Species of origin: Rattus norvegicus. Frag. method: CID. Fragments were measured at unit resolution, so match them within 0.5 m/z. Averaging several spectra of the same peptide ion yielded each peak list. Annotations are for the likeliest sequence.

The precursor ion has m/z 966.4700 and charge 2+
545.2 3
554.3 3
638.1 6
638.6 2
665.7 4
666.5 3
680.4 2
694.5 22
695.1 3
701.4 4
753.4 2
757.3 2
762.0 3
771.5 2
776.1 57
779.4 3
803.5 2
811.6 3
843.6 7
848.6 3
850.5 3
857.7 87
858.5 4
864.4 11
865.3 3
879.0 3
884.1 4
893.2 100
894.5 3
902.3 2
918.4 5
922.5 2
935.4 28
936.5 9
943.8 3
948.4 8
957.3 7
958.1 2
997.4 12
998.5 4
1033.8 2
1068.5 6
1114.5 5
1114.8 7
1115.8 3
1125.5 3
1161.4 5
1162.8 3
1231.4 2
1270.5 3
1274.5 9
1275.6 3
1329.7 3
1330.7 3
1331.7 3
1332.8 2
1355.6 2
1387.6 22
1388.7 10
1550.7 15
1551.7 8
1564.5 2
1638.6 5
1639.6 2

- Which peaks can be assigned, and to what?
  y4: 545.2
y6: 771.5
y8: 997.4
y9: 1068.5
y10: 1231.4
y13: 1638.6
b4: 554.3
b5: 701.4
b6: 864.4
b7: 935.4
b9: 1161.4
b10: 1274.5
b11: 1387.6
b11 2+: 694.5
b12: 1550.7
b12 2+: 776.1
b13 2+: 857.7
b14 2+: 893.2
y6-H2O: 753.4
b7-NH3: 918.4
b6 iso1: 865.3
b7 iso1: 936.5
y8 iso1: 998.5
b10 iso1: 1275.6
b11 iso1: 1388.7
b12 iso1: 1551.7
y13 iso1: 1639.6

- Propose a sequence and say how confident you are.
  RHPYFYAPELLYYAE
P(correct): 99%

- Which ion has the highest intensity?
  The identity of the m/z 893.2 peak is b14 2+: the first 14 residues (RHPYFYAPELLYYA), charge 2+.

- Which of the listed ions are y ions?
  y4, y6, y8, y9, y10 and y13.

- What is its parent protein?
  Albumin (Alb, P02770), residues 169 to 183.